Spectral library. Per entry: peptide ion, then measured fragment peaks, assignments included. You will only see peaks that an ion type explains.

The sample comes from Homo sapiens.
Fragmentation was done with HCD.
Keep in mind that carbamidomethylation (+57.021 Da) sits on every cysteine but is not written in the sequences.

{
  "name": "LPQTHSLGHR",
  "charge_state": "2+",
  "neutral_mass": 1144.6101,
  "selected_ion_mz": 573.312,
  "ms2": [[175.119, 13, "y1"], [183.150, 7, "a2"], [211.145, 7, "b2"], [226.119, 3, "int PQ"], [339.205, 2, "b3"], [369.200, 7, "y3"], [404.216, 3, "y7(2+)"], [440.252, 8, "b4"], [459.242, 6, "y8-H2O(2+)"], [459.734, 19, "y8-NH3(2+)"], [468.247, 16, "y8(2+)"], [482.283, 8, "y4"], [507.769, 10, "y9-H2O(2+)"], [516.772, 100, "y9(2+)"], [551.312, 3, "y5-H2O"], [564.309, 56, "parent-H2O(2+)"], [569.319, 17, "y5"], [577.312, 2, "b5"], [706.375, 18, "y6"], [807.427, 21, "y7"], [935.487, 17, "y8"], [971.511, 8, "b9"]]
}
Est. probability: 0.99

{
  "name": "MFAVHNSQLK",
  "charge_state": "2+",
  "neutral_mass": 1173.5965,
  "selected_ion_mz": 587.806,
  "ms2": [[110.072, 9, "immonium H"], [120.081, 9, "immonium F"], [129.102, 16, "y1-H2O"], [130.086, 10, "y1-NH3"], [147.113, 19, "y1"], [219.114, 3, "int FA"], [242.187, 3, "y2-H2O"], [251.122, 78, "a2"], [260.197, 14, "y2"], [279.116, 63, "b2"], [350.154, 97, "b3"], [363.700, 5, "y6(2+)"], [371.229, 3, "y3-NH3"], [443.227, 3, "int NSQL"], [448.750, 14, "y8(2+)"], [467.199, 3, "int HNSQ"], [475.290, 10, "y4"], [708.382, 5, "y6-H2O"], [726.390, 100, "y6"], [825.456, 34, "y7"], [896.495, 54, "y8"], [915.415, 11, "b8"], [1028.497, 11, "b9"], [1029.498, 12, "b9 M+1"], [1043.563, 5, "y9"]]
}
Est. probability: 0.99

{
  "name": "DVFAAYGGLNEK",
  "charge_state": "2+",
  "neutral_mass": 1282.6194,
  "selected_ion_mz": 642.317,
  "ms2": [[120.081, 74, "immonium F"], [129.102, 6, "y1-H2O"], [130.086, 2, "y1-NH3"], [136.076, 10, "immonium Y"], [147.113, 5, "y1"], [187.108, 100, "a2"], [191.118, 23, "int FA-CO"], [207.113, 5, "int AY-CO"], [215.103, 69, "b2"], [219.113, 37, "int FA"], [219.148, 2, "int VF-CO"], [228.134, 3, "int LN"], [235.107, 1, "int AY"], [244.093, 5, "int NE"], [247.144, 2, "int VF"], [258.145, 6, "y2-H2O"], [276.155, 7, "y2"], [278.114, 1, "int YGG"], [290.150, 17, "int FAA"], [344.159, 4, "b3-H2O"], [357.175, 3, "int LNE"], [362.171, 57, "b3"], [372.191, 2, "y3-H2O"], [373.172, 10, "y3-NH3"], [390.198, 30, "y3"], [433.209, 26, "b4"], [476.247, 3, "a5"], [503.283, 5, "y4"], [504.240, 13, "b5"], [560.305, 25, "y5"], [600.299, 2, "y6-NH3"], [617.326, 80, "y6"], [763.367, 6, "y7-NH3"], [780.388, 98, "y7"], [851.425, 93, "y8"], [905.435, 2, "y9-NH3"], [922.463, 67, "y9"], [1069.538, 41, "y10"]]
}
Est. probability: 0.99

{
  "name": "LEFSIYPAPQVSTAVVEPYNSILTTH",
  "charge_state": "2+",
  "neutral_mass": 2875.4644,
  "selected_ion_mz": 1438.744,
  "ms2": [[110.072, 16, "immonium H"], [120.081, 17, "immonium F"], [136.076, 29, "immonium Y"], [156.077, 59, "y1"], [169.097, 15, "int PA"], [173.128, 10, "int SI-CO"], [198.124, 10, "int PQ-CO"], [201.123, 14, "int SI"], [215.139, 29, "a2"], [226.119, 88, "int PQ"], [233.128, 14, "int YP-CO"], [235.108, 18, "int FS"], [239.114, 12, "y2-H2O"], [243.134, 100, "b2"], [249.159, 18, "int IY-CO"], [257.124, 32, "y2"], [259.107, 9, "int EF-H2O"], [261.123, 18, "int YP"], [277.118, 8, "int EF"], [277.154, 25, "int IY"], [297.155, 9, "int APQ"], [325.187, 69, "int PQV"], [330.182, 33, "int FSI-H2O"], [332.160, 10, "int YPA"], [346.139, 26, "int EFS-H2O"], [346.177, 14, "int SIY-H2O"], [348.192, 10, "int FSI"], [358.172, 33, "y3"], [359.193, 8, "int VSTA"], [364.149, 9, "int EFS"], [364.186, 11, "int SIY"], [375.166, 25, "int PYN"], [390.202, 24, "b3"], [394.208, 38, "int PAPQ"], [396.226, 8, "int APQV"], [412.219, 20, "int PQVS"], [425.240, 24, "int VVEP"], [453.247, 7, "y4-H2O"], [459.220, 71, "b4-H2O"], [462.198, 20, "int PYNS"], [471.257, 38, "y4"], [477.233, 34, "b4"], [562.323, 16, "a5"], [572.308, 17, "b5-H2O"], [575.284, 13, "int PYNSI"], [580.310, 10, "int PAPQVS"], [584.301, 18, "int PQVSTA"], [590.317, 9, "b5"], [671.367, 15, "y6"], [688.369, 14, "int PYNSIL"], [735.376, 9, "b6-H2O"], [753.388, 10, "b6"], [785.411, 12, "y7"], [1045.532, 68, "y9"], [1156.563, 9, "y10-H2O"], [1174.575, 19, "y10"], [1273.644, 17, "y11"], [1372.708, 11, "y12"], [1631.829, 12, "y15"], [1956.021, 10, "y18"], [2124.114, 9, "y20"]]
}
Est. probability: 0.99

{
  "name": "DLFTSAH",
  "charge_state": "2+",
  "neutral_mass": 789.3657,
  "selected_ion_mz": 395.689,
  "ms2": [[110.071, 12, "immonium H"], [120.081, 22, "immonium F"], [156.076, 44, "y1"], [201.123, 100, "a2"], [209.102, 2, "y2-H2O"], [221.127, 2, "int FT-CO"], [227.114, 13, "y2"], [229.118, 14, "b2"], [249.123, 2, "int FT"], [281.633, 1, "y5(2+)"], [314.145, 15, "y3"], [415.193, 21, "y4"], [544.252, 12, "y5-H2O"], [562.260, 36, "y5"]]
}
Est. probability: 0.98

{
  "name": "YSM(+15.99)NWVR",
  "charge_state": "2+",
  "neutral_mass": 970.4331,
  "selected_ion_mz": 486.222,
  "ms2": [[112.088, 1, "immonium R-NH3"], [136.076, 100, "immonium Y"], [158.093, 1, "y1-NH3"], [175.119, 23, "y1"], [223.108, 17, "a2"], [235.075, 2, "int SM(+15.99)"], [251.103, 6, "b2"], [262.087, 1, "int M(+15.99)N"], [274.187, 11, "y2"], [301.130, 1, "int NW"], [349.116, 1, "int SM(+15.99)N"], [396.179, 2, "y6-NH3(2+)"], [404.691, 2, "y6(2+)"], [443.238, 6, "y3-NH3"], [454.223, 1, "parent-CH4SO(2+)"], [460.268, 8, "y3"], [477.222, 4, "parent-H2O(2+)"], [557.284, 2, "y4-NH3"], [574.308, 26, "y4"], [657.345, 20, "y5-CH4SO"], [721.343, 16, "y5"], [744.379, 32, "y6-CH4SO"], [790.370, 2, "y6-H2O"], [808.377, 27, "y6"]]
}
Est. probability: 0.99